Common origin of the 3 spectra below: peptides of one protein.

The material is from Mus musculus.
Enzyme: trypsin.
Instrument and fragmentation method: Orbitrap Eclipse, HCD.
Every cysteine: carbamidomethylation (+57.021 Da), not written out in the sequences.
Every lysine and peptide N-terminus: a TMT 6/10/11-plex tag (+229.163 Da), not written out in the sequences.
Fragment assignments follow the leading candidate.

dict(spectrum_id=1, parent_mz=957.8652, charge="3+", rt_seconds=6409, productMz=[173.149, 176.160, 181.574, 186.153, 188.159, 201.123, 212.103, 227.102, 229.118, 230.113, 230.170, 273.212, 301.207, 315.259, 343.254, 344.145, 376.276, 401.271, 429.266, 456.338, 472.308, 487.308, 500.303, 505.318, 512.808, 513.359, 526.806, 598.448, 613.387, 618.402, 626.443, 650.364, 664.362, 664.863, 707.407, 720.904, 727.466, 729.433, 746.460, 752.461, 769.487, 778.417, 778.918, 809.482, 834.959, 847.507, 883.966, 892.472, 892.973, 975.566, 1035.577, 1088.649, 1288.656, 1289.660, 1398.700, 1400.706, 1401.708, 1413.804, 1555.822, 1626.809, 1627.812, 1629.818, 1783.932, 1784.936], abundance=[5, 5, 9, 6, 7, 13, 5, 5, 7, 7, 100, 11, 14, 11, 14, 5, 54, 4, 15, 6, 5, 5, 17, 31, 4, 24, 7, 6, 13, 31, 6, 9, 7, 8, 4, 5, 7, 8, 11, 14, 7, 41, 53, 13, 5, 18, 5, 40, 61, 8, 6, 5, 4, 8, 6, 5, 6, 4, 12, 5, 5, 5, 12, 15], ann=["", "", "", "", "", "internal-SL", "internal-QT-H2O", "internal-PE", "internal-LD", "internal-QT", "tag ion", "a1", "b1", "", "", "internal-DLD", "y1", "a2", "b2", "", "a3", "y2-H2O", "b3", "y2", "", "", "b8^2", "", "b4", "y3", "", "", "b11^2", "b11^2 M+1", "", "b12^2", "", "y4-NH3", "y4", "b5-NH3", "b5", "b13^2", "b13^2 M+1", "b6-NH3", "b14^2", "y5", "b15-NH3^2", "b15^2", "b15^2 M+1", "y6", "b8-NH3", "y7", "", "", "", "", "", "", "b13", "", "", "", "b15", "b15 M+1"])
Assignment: AQALRGPETSSLDLDIQTQLEK, probability 99%

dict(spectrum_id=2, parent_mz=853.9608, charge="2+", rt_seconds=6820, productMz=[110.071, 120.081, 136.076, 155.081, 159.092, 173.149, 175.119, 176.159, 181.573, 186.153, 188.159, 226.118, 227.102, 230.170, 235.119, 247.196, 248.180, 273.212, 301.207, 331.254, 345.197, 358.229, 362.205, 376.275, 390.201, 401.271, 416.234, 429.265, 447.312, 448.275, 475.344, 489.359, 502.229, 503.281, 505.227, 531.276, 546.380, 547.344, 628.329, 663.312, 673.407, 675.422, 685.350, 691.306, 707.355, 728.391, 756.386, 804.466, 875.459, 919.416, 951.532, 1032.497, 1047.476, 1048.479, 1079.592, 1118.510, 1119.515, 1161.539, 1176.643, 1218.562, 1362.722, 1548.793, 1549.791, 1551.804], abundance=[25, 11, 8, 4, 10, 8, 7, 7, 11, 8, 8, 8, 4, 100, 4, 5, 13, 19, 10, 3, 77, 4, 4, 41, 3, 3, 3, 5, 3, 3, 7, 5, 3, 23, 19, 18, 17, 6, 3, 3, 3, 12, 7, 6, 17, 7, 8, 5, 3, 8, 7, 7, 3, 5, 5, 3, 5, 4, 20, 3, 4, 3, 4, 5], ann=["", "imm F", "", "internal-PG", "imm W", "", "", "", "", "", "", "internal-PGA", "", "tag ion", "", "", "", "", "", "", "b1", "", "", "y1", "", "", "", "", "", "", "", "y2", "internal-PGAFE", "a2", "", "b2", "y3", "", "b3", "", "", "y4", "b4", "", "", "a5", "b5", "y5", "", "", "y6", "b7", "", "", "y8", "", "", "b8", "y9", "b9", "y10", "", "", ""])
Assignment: DWPGAFEEGLK, probability 99%

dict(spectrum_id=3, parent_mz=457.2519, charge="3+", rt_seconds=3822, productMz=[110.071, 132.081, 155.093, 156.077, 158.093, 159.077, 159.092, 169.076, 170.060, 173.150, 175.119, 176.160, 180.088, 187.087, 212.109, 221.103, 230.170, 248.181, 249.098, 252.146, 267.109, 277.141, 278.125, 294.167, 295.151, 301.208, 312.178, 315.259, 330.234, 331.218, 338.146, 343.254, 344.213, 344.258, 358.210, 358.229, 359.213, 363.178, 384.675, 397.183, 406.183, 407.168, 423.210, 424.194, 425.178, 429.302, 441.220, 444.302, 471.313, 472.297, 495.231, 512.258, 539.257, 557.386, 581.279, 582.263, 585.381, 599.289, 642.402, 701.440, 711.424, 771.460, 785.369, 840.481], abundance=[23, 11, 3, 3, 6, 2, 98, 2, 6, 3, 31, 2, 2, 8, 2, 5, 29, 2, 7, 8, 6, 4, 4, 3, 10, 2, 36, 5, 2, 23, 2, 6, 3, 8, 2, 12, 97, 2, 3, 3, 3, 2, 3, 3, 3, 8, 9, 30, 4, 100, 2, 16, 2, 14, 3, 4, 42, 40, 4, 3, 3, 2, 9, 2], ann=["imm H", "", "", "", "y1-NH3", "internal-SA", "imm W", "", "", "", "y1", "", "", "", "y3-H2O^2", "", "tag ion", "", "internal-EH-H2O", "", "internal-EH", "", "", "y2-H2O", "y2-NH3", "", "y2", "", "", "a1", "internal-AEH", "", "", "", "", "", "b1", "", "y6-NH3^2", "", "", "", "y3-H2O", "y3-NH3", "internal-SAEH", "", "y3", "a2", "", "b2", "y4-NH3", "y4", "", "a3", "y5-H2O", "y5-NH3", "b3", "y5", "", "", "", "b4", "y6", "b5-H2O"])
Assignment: ELLWSAEHR, probability 99%

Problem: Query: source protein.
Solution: PEX5-related protein (Pex5l, Q8C437).

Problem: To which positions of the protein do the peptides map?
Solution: AQALRGPETSSLDLDIQTQLEK (96-117), ELLWSAEHR (148-156), DWPGAFEEGLK (266-276).

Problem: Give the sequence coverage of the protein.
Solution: In residues: 42 of 567, or 7%.